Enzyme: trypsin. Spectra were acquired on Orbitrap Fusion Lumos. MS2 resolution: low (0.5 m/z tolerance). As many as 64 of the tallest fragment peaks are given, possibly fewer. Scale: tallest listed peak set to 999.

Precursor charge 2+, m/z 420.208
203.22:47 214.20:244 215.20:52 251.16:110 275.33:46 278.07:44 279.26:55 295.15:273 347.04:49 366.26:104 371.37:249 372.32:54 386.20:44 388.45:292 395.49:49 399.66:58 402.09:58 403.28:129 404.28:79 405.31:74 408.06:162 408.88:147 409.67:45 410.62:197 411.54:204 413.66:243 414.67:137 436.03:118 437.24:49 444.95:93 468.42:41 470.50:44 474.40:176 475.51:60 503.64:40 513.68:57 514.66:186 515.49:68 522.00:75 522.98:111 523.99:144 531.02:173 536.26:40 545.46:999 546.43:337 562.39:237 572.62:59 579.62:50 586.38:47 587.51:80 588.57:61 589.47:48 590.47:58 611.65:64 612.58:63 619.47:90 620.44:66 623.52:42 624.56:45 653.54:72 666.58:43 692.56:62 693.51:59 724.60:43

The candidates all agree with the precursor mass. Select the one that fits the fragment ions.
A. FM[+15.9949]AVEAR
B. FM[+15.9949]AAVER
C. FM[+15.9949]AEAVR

B
Tally of matched b and y ions: 6 for A, 9 for B and 6 for C.

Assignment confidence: high, 98%
Peak labels:
545.46,y5
546.43,y5 iso1
295.15,b2
411.54,precursor-H2O++
474.40,y4
403.28,y3
366.26,b3
475.51,y4 iso1
536.26,b5